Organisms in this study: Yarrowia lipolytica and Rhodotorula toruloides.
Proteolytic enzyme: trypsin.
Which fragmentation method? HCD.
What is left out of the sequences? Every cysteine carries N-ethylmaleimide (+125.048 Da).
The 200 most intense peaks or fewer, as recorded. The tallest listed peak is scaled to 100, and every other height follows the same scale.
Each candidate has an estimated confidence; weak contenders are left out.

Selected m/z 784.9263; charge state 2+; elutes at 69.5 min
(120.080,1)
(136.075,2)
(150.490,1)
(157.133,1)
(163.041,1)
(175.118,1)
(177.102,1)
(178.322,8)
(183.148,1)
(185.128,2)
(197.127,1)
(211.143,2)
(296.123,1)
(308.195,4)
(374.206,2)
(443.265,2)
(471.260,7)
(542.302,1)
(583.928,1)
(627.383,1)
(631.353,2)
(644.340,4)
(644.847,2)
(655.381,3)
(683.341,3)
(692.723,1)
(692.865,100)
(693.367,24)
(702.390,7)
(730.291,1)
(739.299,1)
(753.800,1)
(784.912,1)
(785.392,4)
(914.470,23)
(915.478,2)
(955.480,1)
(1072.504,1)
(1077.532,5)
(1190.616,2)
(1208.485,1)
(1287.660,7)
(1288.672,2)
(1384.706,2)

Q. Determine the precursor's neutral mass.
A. Using (m/z − 1.00728) × 2, the mass is 1567.838 Da.

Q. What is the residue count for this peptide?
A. Residues: 14.

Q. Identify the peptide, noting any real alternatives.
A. ALPPLYPDAPPVYR, 0.99

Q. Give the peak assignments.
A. {"692.865": "y12++", "693.367": "y12++ iso1", "914.470": "y8", "702.390": "y6", "471.260": "PPLY internal", "1287.660": "y11", "1077.532": "y9", "308.195": "LPP internal", "644.340": "y11++", "683.341": "PPLYPD internal", "655.381": "b6", "915.478": "y8 iso1", "211.143": "LP internal", "1288.672": "y11 iso1", "374.206": "PLY internal", "631.353": "y5", "1190.616": "y10", "185.128": "b2", "136.075": "Imm-Y", "157.133": "a2", "183.148": "LP-CO internal", "627.383": "a6", "175.118": "y1", "197.127": "PV internal"}

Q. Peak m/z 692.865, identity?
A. The ion at m/z 692.865 is y12++, corresponding to the last 12 residues (PPLYPDAPPVYR), charge 2+.

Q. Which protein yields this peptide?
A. BY PROTMAP: gi|472583262|gb|EMS20905.1| deoxyribonuclease V [Rhodosporidium toruloides NP11] gi|647401821|emb|CDR48176.1| RHTO0S16e02872g1_1 [Rhodosporidium toruloides] (FGENESH: predicted gene_2.212, A0A0K3C967, Rhodotorula toruloides), residues 42 to 55.